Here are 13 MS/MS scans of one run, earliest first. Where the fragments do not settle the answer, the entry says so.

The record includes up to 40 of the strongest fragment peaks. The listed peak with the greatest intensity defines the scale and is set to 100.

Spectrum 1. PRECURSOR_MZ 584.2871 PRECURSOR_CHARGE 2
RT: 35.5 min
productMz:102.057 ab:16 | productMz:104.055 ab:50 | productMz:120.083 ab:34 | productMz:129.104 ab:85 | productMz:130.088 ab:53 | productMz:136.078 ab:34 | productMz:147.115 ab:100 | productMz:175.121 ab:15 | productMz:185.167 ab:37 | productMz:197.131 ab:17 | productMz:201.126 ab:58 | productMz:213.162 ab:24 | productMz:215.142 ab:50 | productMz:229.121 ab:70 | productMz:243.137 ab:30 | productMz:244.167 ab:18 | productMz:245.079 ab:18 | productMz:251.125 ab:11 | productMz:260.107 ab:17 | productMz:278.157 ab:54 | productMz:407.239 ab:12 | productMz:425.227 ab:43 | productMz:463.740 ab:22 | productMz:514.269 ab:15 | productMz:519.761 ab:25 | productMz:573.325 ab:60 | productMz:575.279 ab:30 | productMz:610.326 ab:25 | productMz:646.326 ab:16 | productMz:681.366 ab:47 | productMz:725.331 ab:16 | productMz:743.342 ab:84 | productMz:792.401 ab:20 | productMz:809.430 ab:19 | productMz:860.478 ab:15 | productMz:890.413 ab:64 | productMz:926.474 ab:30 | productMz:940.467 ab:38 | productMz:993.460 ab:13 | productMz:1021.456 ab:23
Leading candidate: ELRDNN(+0.98)FMK, 0.95; alternatively ELRDN(+0.98)NFMK, 0.05
Precursor error: +17.7 ppm
Cleavages seen: 6 of 8
Species: Carnobacterium divergens
Fragment matches for the leading candidate: 102.057: a1 | 104.055: immonium M | 120.083: immonium F | 129.104: y1-H2O | 130.088: y1-NH3 | 147.115: y1 | 215.142: a2 | 243.137: b2 | 278.157: y2 | 425.227: y3 | 514.269: b4 | 519.761: y8(2+) | 575.279: precursor-H2O(2+) | 725.331: b6-H2O | 743.342: b6 | 890.413: b7 | 993.460: a8 | 1021.456: b8

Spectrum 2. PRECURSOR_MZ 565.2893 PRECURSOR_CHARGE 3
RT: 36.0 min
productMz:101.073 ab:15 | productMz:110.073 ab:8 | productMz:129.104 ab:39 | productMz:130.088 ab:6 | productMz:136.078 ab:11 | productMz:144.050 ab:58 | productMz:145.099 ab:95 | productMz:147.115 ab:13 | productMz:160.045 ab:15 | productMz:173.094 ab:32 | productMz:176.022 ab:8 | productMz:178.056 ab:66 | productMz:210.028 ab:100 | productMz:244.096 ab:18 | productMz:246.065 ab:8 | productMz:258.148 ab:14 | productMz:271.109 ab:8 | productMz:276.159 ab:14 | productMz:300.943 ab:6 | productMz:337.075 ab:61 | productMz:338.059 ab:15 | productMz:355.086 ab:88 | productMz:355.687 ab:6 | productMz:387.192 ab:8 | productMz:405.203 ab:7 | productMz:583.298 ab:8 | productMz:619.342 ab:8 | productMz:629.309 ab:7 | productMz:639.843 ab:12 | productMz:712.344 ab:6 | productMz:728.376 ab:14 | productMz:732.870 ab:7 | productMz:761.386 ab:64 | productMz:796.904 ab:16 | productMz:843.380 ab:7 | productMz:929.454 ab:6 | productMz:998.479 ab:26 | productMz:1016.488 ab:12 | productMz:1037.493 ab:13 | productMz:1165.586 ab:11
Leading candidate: TAGGELKD(-18.01)GTYTLEEK, 0.40; alternatively TAGGELKDGT(-18.01)YTLEEK, 0.40; alternatively TAGGELKDGTYT(-18.01)LEEK, 0.05
Fragment matches for the leading candidate: 129.104: y1-H2O | 130.088: y1-NH3 | 136.078: immonium Y | 145.099: a2 | 147.115: y1 | 173.094: b2 | 244.096: internal-GGE | 258.148: y2-H2O | 276.159: y2 | 387.192: y3-H2O | 405.203: y3 | 583.298: y10(2+) | 619.342: y5 | 639.843: y11(2+) | 732.870: y13(2+) | 761.386: y14(2+) | 796.904: y15(2+) | 1037.493: y9 | 1165.586: y10

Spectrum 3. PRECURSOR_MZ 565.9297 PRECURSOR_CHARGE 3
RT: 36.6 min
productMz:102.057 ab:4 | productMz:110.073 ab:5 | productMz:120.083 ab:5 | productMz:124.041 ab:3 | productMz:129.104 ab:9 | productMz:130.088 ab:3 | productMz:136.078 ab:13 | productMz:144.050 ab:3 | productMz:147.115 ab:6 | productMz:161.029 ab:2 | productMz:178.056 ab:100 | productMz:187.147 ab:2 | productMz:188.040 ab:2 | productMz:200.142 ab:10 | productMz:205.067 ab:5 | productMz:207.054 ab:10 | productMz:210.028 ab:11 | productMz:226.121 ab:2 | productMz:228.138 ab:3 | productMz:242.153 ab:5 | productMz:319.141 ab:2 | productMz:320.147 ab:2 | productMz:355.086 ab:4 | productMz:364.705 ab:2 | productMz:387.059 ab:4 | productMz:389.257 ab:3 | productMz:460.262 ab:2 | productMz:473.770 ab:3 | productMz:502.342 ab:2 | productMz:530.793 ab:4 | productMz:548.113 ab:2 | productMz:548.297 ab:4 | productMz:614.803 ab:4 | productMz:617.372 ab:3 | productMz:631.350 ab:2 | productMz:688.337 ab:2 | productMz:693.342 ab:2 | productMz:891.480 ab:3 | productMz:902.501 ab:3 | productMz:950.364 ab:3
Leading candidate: (+27.99)-EYFHETDEDINKK, 0.70
Fragment matches: 102.057: immonium E | 110.073: immonium H | 120.083: immonium F | 129.104: y1-H2O | 130.088: y1-NH3 | 136.078: immonium Y | 147.115: y1 | 364.705: y6-H2O(2+) | 389.257: y3 | 502.342: y4 | 614.803: y10(2+) | 617.372: y5 | 688.337: y11(2+) | 950.364: b7

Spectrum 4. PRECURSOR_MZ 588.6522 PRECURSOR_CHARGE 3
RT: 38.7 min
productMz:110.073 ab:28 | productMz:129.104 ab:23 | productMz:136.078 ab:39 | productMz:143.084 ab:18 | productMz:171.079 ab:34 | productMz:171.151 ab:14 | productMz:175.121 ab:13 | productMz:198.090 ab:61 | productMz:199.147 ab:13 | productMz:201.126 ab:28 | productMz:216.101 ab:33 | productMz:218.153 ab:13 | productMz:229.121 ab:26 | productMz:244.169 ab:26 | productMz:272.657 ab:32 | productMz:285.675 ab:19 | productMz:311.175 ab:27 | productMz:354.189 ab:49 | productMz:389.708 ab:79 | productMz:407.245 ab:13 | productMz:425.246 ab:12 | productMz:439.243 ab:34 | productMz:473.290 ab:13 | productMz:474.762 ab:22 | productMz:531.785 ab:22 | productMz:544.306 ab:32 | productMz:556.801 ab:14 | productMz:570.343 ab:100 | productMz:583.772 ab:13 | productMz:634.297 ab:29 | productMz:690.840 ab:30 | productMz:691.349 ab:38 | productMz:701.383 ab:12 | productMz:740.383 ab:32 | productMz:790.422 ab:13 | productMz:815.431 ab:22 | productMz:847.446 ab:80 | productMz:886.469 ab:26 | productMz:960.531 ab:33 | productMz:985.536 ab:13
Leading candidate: HGVIHYAVANMPGAVAR as its M+1 isotope, 0.99
Cleavages seen: 10 of 16
Species: Carnobacterium divergens
Fragment matches: 110.073: immonium H | 136.078: immonium Y | 175.121: y1 | 272.657: b5(2+) | 285.675: y6(2+) | 354.189: b6(2+) | 389.708: b7(2+) | 407.245: b4 | 439.243: b8(2+) | 473.290: y5 | 474.762: b9(2+) | 531.785: b10(2+) | 544.306: b5 | 570.343: y6 | 701.383: y7 | 815.431: y8 | 886.469: y9 | 985.536: y10

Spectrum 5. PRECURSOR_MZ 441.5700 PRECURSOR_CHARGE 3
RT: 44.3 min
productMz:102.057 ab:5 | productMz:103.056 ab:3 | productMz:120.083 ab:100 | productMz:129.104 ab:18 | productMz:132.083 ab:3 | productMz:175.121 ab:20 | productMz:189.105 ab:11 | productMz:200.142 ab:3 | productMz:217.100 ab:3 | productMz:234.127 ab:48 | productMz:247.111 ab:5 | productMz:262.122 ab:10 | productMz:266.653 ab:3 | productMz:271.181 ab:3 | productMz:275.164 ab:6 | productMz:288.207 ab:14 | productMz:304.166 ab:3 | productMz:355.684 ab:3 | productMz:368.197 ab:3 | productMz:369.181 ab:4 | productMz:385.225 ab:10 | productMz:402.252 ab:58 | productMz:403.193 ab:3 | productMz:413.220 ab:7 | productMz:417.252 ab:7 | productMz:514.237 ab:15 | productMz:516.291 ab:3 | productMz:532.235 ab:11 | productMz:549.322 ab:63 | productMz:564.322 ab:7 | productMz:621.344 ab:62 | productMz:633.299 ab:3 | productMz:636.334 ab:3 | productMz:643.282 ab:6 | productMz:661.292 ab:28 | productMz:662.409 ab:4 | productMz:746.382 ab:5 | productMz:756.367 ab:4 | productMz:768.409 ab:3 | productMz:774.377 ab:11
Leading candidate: E(-18.01)YKEELFNLR, 0.50; alternatively EYKE(-18.01)ELFNLR, 0.40
Fragment matches for the leading candidate: 102.057: immonium E | 120.083: immonium F | 175.121: y1 | 234.127: internal-FN-CO | 247.111: a2 | 262.122: internal-FN | 266.653: y4-NH3(2+) | 271.181: y2-NH3 | 275.164: y4(2+) | 288.207: y2 | 385.225: y3-NH3 | 402.252: y3 | 514.237: b4-H2O | 516.291: y8-NH3(2+) | 549.322: y4 | 633.299: a5 | 643.282: b5-H2O | 661.292: b5 | 662.409: y5 | 746.382: a6 | 756.367: b6-H2O | 774.377: b6

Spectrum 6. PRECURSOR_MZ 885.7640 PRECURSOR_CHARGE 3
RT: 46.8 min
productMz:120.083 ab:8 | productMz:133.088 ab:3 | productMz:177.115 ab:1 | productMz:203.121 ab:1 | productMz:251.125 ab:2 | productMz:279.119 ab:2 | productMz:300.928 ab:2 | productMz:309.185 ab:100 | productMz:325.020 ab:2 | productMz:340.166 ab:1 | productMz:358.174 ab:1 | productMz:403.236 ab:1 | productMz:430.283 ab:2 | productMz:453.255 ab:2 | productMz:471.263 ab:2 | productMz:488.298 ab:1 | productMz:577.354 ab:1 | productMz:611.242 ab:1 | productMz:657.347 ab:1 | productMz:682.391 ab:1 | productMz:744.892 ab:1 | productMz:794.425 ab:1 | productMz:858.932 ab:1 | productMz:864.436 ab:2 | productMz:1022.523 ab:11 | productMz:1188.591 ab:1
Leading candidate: FMANM(+15.99)PTEEVFTAPDANRADGVVR as its M+1 isotope, 0.90
Cleavages seen: 5 of 23
Fragment matches: 120.083: immonium F | 251.125: a2 | 279.119: b2 | 430.283: y4 | 611.242: b5 | 744.892: y14(2+) | 794.425: y15(2+) | 1022.523: y19(2+) | 1188.591: y22(2+)

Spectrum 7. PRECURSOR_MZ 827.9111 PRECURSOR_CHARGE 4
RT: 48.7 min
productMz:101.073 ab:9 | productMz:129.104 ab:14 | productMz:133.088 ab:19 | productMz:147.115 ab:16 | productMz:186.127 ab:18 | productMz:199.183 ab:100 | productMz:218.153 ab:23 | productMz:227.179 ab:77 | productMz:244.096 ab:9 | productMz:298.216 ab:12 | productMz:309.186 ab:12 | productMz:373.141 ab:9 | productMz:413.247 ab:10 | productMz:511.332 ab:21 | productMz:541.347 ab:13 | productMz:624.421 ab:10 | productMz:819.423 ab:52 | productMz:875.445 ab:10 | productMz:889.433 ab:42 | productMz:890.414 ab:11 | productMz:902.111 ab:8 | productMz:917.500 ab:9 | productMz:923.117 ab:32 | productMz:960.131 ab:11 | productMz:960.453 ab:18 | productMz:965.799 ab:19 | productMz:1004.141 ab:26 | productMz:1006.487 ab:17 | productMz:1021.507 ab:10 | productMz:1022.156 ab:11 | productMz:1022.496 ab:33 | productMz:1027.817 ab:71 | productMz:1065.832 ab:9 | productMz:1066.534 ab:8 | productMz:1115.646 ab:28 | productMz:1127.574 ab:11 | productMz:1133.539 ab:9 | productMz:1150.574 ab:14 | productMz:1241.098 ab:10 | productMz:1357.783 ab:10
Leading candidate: ILADQTGQPIEVIERDTDRDNFM(+15.99)SAEEAK as its M+1 isotope, 0.85
Cleavages seen: 8 of 28
Species: Carnobacterium divergens
Fragment matches: 101.073: immonium Q | 129.104: y1-H2O | 147.115: y1 | 199.183: a2 | 218.153: y2 | 227.179: b2 | 244.096: internal-DQ | 298.216: b3 | 413.247: b4 | 889.433: y23(3+) | 923.117: y24(3+) | 965.799: y25(3+) | 1004.141: y26(3+) | 1027.817: y27(3+) | 1241.098: y21(2+)

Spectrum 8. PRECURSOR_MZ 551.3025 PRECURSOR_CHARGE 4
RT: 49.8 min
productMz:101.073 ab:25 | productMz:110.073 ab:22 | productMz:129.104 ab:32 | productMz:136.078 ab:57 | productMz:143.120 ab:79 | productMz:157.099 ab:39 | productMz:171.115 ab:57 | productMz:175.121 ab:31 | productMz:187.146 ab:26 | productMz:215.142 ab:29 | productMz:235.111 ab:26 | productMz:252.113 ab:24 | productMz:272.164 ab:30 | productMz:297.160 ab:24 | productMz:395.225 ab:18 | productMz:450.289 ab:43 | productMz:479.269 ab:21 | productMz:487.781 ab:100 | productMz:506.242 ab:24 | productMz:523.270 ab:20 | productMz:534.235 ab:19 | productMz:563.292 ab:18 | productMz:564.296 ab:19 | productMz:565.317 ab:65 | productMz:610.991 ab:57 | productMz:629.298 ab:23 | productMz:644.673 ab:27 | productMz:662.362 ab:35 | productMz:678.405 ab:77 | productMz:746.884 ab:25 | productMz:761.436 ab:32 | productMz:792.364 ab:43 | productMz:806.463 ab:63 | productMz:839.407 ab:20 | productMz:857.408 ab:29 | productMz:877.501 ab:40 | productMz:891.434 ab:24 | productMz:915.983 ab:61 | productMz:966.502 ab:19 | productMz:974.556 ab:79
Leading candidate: VGITPLQHMSYPAQLDFKR as its M+1 isotope, 0.99
Cleavages seen: 11 of 18
Fragment matches: 101.073: immonium Q | 110.073: immonium H | 129.104: a2 | 136.078: immonium Y | 143.120: internal-GI-CO | 157.099: b2 | 171.115: internal-GI | 175.121: y1 | 187.146: internal-IT-CO | 215.142: internal-IT | 272.164: internal-GIT | 297.160: internal-PAQ | 395.225: y6-NH3(2+) | 450.289: y3 | 479.269: y8-NH3(2+) | 487.781: y8(2+) | 565.317: y4 | 610.991: y15(3+) | 644.673: y16(3+) | 678.405: y5 | 746.884: y12(2+) | 806.463: y6 | 877.501: y7 | 915.983: y15(2+) | 966.502: y16(2+) | 974.556: y8

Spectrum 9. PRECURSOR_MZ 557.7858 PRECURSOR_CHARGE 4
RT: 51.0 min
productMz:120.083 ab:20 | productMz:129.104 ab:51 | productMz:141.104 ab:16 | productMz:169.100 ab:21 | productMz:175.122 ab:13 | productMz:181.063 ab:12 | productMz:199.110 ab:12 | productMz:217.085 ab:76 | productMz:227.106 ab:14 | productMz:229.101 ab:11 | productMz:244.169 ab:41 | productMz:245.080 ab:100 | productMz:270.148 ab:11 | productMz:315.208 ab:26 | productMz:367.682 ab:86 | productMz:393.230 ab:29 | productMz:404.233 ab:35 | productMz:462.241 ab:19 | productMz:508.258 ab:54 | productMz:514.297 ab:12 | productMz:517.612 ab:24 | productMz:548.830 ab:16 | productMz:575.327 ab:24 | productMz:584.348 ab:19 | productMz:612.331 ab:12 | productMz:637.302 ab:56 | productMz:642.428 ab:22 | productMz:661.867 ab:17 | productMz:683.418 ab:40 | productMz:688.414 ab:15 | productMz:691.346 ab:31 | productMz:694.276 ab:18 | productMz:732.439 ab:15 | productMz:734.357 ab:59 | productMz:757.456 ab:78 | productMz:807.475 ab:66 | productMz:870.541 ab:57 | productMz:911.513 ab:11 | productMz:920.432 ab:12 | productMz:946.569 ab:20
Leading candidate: GFKEILN(+0.98)GKYDDLPEDAFR, 0.85
Precursor error: +15.4 ppm
Cleavages seen: 9 of 18
Species: Carnobacterium divergens
Fragment matches: 120.083: immonium F | 175.122: y1 | 367.682: y6(2+) | 393.230: y3 | 462.241: b4 | 508.258: y4 | 575.327: b5 | 637.302: y5 | 688.414: b6 | 691.346: b12(2+) | 734.357: y6

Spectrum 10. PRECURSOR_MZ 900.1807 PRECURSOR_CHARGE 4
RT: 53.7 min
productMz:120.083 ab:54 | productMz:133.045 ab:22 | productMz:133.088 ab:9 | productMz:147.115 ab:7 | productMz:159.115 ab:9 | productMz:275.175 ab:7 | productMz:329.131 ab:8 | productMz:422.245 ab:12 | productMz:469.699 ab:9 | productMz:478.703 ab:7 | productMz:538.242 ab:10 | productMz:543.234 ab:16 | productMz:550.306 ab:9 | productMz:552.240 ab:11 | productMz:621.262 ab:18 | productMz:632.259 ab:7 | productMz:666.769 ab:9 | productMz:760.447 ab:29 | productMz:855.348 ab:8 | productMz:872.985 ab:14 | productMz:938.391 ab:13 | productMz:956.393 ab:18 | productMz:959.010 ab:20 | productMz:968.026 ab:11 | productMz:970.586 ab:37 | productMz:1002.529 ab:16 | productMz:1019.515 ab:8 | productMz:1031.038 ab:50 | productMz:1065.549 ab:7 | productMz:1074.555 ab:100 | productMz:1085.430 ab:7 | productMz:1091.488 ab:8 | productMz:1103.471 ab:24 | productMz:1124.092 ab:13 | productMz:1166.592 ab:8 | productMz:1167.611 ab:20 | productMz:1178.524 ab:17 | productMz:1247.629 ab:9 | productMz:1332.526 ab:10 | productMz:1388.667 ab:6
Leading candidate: DGTVAHGGC(+57.02)TFC(+57.02)SVSGSGDFAGDRIDPLPIQFQK as its M+1 isotope, 0.65; alternatively DGTVAHGGC(+57.02)TFC(+57.02)SVSGSGDFAGN(+0.98)RIDPLPIQFQK as its M+1 isotope, 0.25
Fragment matches for the leading candidate: 120.083: immonium F | 133.045: immonium C(cam) | 147.115: y1 | 275.175: y2 | 422.245: y3 | 469.699: b10-H2O(2+) | 478.703: b10(2+) | 543.234: b11-H2O(2+) | 550.306: y4 | 552.240: b11(2+) | 632.259: b12(2+) | 666.769: b13-H2O(2+) | 760.447: y6 | 855.348: b9 | 872.985: y15(2+) | 938.391: b10-H2O | 959.010: y17(2+) | 970.586: y8 | 1002.529: y18(2+) | 1031.038: y19(2+) | 1065.549: y20-H2O(2+) | 1074.555: y20(2+) | 1103.471: b11 | 1124.092: y21(2+) | 1167.611: y22(2+) | 1247.629: y23(2+) | 1332.526: b13-H2O

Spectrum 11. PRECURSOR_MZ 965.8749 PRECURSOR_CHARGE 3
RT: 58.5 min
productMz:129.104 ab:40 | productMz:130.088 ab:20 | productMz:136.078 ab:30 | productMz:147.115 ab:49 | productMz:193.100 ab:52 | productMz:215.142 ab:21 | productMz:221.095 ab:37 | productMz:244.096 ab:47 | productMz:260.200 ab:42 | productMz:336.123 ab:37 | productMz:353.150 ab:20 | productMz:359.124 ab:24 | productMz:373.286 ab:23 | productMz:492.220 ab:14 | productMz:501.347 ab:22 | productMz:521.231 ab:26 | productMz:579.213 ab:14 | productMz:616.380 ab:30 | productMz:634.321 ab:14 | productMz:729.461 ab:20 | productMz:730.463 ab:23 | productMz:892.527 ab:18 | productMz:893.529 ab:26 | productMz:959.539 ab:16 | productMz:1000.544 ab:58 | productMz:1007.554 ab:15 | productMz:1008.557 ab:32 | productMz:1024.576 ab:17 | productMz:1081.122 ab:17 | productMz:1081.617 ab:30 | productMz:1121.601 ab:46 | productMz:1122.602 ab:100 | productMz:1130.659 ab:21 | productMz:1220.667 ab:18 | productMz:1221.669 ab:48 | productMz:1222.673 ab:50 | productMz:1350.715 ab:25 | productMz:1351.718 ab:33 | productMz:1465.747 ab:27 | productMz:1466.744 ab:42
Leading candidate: EIYDIVLTAHNAALAAVKPGITAGELDK as its M+2 isotope, 0.60
Fragment matches: 129.104: y1-H2O | 130.088: y1-NH3 | 136.078: immonium Y | 147.115: y1 | 215.142: a2 | 521.231: b4 | 634.321: b5 | 959.539: precursor-NH3(3+) | 1000.544: y10 | 1024.576: b20(2+) | 1081.122: b21(2+) | 1081.617: b21(2+) isotope | 1130.659: y23(2+)

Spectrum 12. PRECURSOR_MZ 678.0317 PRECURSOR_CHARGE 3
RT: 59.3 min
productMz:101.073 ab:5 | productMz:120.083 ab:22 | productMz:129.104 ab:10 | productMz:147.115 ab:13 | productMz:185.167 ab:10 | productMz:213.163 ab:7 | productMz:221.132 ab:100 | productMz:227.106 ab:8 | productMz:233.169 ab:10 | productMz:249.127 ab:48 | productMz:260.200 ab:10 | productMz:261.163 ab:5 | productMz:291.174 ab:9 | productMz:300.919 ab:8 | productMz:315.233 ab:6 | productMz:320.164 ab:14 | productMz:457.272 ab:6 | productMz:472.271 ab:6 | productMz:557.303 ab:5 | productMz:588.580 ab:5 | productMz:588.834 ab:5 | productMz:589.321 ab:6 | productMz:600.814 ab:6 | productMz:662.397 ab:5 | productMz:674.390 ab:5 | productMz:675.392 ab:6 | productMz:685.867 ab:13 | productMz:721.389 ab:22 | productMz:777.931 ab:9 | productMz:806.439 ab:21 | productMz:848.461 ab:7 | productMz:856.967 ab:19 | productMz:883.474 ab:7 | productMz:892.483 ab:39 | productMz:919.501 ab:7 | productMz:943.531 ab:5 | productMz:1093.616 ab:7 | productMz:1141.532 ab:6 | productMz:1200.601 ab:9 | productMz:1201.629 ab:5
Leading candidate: TFATGIAGISH(+57.02)AADSLMAIK, 0.75
Fragment matches: 120.083: immonium F | 129.104: y1-H2O | 147.115: y1 | 221.132: a2 | 249.127: b2 | 260.200: y2 | 320.164: b3 | 600.814: y11(2+) | 662.397: y6 | 685.867: y13(2+) | 721.389: y14(2+) | 777.931: y15(2+) | 806.439: y16(2+) | 848.461: y8 | 856.967: y17(2+) | 883.474: y18-H2O(2+) | 892.483: y18(2+) | 919.501: b10

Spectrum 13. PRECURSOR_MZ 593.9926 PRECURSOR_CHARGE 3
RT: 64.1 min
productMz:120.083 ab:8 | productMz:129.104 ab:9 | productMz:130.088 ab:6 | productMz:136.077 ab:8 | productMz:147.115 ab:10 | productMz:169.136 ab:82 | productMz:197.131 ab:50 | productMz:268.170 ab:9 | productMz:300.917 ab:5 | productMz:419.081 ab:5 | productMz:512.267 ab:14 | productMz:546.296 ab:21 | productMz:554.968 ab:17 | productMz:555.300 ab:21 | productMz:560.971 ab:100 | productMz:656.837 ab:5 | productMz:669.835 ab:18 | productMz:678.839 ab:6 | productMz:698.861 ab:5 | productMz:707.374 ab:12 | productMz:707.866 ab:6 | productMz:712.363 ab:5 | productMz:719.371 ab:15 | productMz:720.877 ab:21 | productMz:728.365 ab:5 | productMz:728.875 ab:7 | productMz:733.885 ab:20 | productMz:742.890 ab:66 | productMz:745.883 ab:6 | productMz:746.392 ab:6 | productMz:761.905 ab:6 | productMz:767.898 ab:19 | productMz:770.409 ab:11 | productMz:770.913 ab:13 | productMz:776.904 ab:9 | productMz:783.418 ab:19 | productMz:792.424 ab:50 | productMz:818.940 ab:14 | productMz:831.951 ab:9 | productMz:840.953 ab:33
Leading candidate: VPVATGSLTELVTVLDK + a calcium ion in place of two protons (+37.947 Da) (site open), 0.40
Fragment matches: 129.104: y1-H2O | 130.088: y1-NH3 | 147.115: y1 | 169.136: a2 | 197.131: b2 | 268.170: internal-PVA | 560.971: y16(3+) | 698.861: y13-NH3(2+) | 707.374: y13(2+) | 733.885: y14-H2O(2+) | 742.890: y14(2+) | 783.418: y15-H2O(2+) | 792.424: y15(2+) | 831.951: y16-H2O(2+) | 840.953: y16(2+)

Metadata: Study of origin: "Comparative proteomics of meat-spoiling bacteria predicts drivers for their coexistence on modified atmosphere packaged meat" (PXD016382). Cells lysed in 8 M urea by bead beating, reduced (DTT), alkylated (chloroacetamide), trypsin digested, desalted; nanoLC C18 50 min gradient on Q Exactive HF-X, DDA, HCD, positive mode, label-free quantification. Recorded for this sample: material: bacterial cells; medium: meat simulation medium; time: exponential growth phase. Proteins were proteolysed with trypsin. Spectra were recorded on Q Exactive HF-X using HCD fragmentation.